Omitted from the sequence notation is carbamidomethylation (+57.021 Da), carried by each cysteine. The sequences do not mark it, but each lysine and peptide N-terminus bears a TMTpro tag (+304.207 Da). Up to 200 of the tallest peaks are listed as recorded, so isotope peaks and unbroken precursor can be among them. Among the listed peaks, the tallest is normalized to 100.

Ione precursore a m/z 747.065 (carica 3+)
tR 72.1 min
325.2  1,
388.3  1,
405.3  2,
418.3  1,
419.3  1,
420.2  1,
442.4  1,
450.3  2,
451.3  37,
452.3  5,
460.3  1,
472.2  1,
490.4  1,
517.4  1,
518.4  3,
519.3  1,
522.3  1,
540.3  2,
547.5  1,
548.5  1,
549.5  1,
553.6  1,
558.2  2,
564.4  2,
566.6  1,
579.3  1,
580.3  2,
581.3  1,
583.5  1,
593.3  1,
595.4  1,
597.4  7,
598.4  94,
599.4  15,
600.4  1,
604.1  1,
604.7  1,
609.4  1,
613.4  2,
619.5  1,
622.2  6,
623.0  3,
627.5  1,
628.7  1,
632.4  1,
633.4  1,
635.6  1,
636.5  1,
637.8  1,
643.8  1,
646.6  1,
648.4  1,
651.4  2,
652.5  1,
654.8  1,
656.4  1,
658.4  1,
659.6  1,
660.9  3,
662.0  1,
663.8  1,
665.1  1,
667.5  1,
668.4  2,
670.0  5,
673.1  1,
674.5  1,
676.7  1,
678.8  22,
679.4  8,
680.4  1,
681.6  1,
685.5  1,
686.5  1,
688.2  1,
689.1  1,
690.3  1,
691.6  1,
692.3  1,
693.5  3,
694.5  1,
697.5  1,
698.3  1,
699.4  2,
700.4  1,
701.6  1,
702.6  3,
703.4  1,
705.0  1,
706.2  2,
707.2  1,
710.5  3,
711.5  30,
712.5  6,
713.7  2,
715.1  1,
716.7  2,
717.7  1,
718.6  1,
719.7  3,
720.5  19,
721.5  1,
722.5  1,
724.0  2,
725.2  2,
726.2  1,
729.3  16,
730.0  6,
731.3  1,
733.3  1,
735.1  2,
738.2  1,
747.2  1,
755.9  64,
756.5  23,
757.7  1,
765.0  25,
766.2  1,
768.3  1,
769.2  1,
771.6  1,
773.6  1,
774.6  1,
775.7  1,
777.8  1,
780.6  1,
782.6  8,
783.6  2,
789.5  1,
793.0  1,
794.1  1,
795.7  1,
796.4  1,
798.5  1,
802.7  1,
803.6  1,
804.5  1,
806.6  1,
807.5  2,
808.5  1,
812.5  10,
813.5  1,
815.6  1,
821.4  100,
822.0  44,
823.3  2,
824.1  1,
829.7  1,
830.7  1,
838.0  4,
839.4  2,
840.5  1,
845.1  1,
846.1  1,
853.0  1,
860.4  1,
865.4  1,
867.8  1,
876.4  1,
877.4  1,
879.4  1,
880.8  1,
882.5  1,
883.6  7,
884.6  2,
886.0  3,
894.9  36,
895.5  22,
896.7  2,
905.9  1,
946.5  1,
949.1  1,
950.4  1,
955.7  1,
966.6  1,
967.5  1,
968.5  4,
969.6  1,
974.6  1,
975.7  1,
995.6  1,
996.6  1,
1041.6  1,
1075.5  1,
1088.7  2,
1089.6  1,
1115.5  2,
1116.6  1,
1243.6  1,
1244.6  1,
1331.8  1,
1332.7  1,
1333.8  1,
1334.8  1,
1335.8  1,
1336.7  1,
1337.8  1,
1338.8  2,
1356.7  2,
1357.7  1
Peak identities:
821.4 b13++ or b6-H2O
598.4 y2
755.9 b12-H2O++
451.3 y1
894.9 b14++
711.5 y3
765.0 b12++
678.8 b10++
720.5 b11-H2O++
729.3 b11++
599.4 y2 13C
812.5 b13-H2O++
782.6 y4
883.6 y5
712.5 y3 13C
622.2 b9++
452.3 y1 13C
670.0 b10-H2O++
968.5 b7
886.0 b14-H2O++
693.5 y3-H2O
558.2 b8++
1115.5 b8
651.4 b4
580.3 y2-H2O
884.6 y5 13C
783.6 y4 13C
969.6 b7 13C
694.5 y3-H2O 13C
652.5 b4 13C
1116.6 b8 13C
581.3 y2-H2O 13C
Peptide candidates:
* DGSSSTEM(ox)QLTAIFK (0.99)
Intensity explained: 65%
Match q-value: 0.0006
From protein: Interphotoreceptor matrix proteoglycan 1 (IMPG1, Q17R60)
Location: 295-309
Taxon: Homo sapiens

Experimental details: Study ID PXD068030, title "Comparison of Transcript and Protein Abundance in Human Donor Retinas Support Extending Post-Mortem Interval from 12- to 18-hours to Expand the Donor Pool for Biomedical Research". Taxon: Homo sapiens. The enzyme used for digestion was trypsin. Fragment spectra were generated by CID and measured on Orbitrap Eclipse. Low-resolution MS/MS; allow 0.5 m/z on fragment masses.